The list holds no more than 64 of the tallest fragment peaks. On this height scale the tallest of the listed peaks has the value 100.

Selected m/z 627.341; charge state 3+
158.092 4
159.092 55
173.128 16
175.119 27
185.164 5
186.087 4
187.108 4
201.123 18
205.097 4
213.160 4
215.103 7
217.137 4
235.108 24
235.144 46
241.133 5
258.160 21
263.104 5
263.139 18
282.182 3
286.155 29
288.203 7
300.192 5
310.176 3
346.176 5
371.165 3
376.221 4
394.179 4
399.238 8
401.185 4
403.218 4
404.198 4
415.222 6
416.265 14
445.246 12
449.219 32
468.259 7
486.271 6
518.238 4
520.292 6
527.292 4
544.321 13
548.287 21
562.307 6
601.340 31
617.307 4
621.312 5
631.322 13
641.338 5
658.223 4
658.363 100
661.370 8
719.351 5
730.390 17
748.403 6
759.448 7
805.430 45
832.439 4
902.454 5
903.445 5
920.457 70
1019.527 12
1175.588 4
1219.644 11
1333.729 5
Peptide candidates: {"YVWVISLVDFGGQQIR": "99%"}
Calculated monoisotopic mass: 1878.9992 Da
Bonds covered: 14 of 15
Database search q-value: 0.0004
Protein match: Uncharacterized protein (Rmet_2243, Q1LL54)
Position in protein: 22-37
Observed mass: 1879.001 Da
Interpreted peaks:
158.092 4 y1-NH3
159.092 55 imm W
173.128 16 int. IS-CO
175.119 27 y1
185.164 5 int. VI-CO
186.087 4 int. GQ
187.108 4 int. VD-CO
201.123 18 int. IS
205.097 4 int. FG
213.160 4 int. VI
215.103 7 int. VD
217.137 4 unassigned
235.108 24 int. DF-CO
235.144 46 a2
241.133 5 unassigned
258.160 21 int. VW-CO
263.104 5 int. DF
263.139 18 b2
282.182 3 int. VIS-H2O
286.155 29 int. VW
288.203 7 y2
300.192 5 int. VIS
310.176 3 unassigned
346.176 5 unassigned
371.165 3 int. GGQQ
376.221 4 unassigned
394.179 4 unassigned
399.238 8 y3-NH3
401.185 4 unassigned
403.218 4 y7^2
404.198 4 unassigned
415.222 6 int. SLVD
416.265 14 y3
445.246 12 unassigned
449.219 32 b3
468.259 7 unassigned
486.271 6 int. WVIS
518.238 4 unassigned
520.292 6 a4
527.292 4 y4-NH3
544.321 13 y4
548.287 21 b4
562.307 6 unassigned
601.340 31 y5
617.307 4 unassigned
621.312 5 unassigned
631.322 13 unassigned
641.338 5 y6-NH3
658.223 4 unassigned
658.363 100 y6
661.370 8 b5
719.351 5 unassigned
730.390 17 b6-H2O
748.403 6 b6
759.448 7 unassigned
805.430 45 y7
832.439 4 unassigned
902.454 5 y8-H2O
903.445 5 unassigned
920.457 70 y8
1019.527 12 y9
1175.588 4 unassigned
1219.644 11 y11
1333.729 5 unassigned

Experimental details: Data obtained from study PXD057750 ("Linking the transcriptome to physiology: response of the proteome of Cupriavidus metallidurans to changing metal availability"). Species sampled: Cupriavidus metallidurans CH34. Proteolytic enzyme: trypsin. Spectra were acquired by HCD fragmentation; the instrument was Orbitrap Exploris 480.